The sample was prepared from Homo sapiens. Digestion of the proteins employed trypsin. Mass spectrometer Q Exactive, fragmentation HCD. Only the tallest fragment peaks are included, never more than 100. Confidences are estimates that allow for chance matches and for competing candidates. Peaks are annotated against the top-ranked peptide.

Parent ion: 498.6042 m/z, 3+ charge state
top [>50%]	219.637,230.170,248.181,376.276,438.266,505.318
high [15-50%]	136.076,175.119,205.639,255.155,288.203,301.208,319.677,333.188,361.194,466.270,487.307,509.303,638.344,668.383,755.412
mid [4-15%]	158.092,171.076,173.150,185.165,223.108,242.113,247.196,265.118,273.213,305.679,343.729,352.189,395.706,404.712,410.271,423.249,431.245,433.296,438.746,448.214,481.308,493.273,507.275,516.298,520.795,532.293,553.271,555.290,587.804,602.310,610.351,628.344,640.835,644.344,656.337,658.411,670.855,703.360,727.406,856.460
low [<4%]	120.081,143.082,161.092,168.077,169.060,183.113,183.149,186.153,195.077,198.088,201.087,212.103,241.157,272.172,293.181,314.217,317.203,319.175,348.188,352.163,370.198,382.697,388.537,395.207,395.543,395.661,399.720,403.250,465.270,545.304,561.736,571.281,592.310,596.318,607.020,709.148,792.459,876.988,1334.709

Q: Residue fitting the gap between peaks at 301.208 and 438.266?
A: A gap of 137.058 fits histidine (H), residue mass 137.059.

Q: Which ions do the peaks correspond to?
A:
438.266  b2
230.170  intact tag
376.276  y1
219.637  b2²⁺
505.318  y2
319.677  b4²⁺
301.208  b1
255.155  b3²⁺
136.076  Y immonium
509.303  b3
668.383  y3
638.344  b4
755.412  y4
361.194  b5-H2O²⁺
487.307  y2-H2O
273.213  a1
856.460  y5
410.271  a2
481.308  a3
610.351  a4
404.712  b6-H2O²⁺
201.087  int(AE)
370.198  b5²⁺

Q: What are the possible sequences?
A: (tmt)-AHAETSYEK(tmt)
Match confidence: confident

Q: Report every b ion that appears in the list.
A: b1, b2, b3, b4 and b5.

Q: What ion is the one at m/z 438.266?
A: What appears at m/z 438.266 is b2, namely the first 2 residues (AH), charge 1+.

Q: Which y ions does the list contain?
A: y1, y2, y3, y4 and y5.